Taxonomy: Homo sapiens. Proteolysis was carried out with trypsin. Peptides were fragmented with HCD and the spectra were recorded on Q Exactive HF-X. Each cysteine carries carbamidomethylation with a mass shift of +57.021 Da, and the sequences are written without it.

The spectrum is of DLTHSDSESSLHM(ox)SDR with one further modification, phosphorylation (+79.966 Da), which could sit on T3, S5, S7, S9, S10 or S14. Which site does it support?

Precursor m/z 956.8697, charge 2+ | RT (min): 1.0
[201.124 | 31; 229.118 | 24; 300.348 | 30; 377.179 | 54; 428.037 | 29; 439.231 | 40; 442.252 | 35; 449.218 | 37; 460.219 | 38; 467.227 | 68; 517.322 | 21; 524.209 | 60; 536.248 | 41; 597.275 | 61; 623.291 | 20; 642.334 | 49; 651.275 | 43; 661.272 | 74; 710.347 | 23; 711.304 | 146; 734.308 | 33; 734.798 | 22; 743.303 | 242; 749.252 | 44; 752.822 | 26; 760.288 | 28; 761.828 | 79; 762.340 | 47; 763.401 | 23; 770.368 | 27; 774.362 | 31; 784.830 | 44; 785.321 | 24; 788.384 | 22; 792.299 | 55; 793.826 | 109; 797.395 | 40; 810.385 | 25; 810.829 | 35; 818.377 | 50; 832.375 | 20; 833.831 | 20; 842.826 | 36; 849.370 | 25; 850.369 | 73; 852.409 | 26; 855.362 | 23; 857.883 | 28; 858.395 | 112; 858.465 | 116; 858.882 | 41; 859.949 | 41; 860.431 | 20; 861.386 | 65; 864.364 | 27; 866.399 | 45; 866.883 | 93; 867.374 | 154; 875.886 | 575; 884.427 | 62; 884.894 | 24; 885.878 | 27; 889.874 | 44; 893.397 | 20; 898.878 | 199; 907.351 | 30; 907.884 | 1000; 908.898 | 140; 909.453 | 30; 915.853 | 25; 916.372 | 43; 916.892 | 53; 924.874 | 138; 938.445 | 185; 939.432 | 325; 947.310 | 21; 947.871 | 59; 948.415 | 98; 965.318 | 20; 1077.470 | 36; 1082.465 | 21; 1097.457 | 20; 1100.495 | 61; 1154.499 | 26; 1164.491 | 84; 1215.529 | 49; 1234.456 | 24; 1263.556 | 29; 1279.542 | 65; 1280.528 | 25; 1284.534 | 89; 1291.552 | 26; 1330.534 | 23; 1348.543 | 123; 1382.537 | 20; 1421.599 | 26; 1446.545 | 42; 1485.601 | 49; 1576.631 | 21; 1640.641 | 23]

Modified at S5: DLTHS(ph)DSESSLHM(ox)SDR. Judged by b4 at 467.227, y13 2+ at 792.299 and y12 at 1446.545, the fit is to S5 and not to T3. The ions b6 at 749.252, y10 at 1164.491 and y11 at 1279.542 fit S5 and not S7. The assignment to S5 agrees with y8 at 948.415, y10 at 1164.491 and y11 at 1279.542, while the assignment to S9 does not.

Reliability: 0.90
Annotation: prec-H3PO4 2+ 907.884, y13-H3PO4 2+ 743.303, prec-CH4SO 2+ 924.874, y12-H3PO4 1348.543, y14-H3PO4 2+ 793.826, y8 948.415, y10 1164.491, y5 661.272, y15-H3PO4 2+ 850.369, b4 467.227, y7 861.386, y11 1279.542, y8-CH4SO 884.427, y10-CH4SO 1100.495, y5-CH4SO 597.275, y4 524.209, prec-H2O 2+ 947.871, y13 2+ 792.299, y3 377.179, y11-CH4SO 1215.529, y13-H3PO4 1485.601, b6 749.252, b6-H3PO4 651.275, y12 1446.545, b5-H3PO4 536.248, y7-CH4SO 797.395, a4 439.231, y4-CH4SO 460.219, b4-H2O 449.218, y14 2+ 842.826, y9 1077.470, a2 201.124, y6 774.362, b12-H3PO4 1291.552, b11-H3PO4 1154.499, b2 229.118, b11-H2O 1234.456, b15-H3PO4 1640.641, b8-H2O 947.310, b8 965.318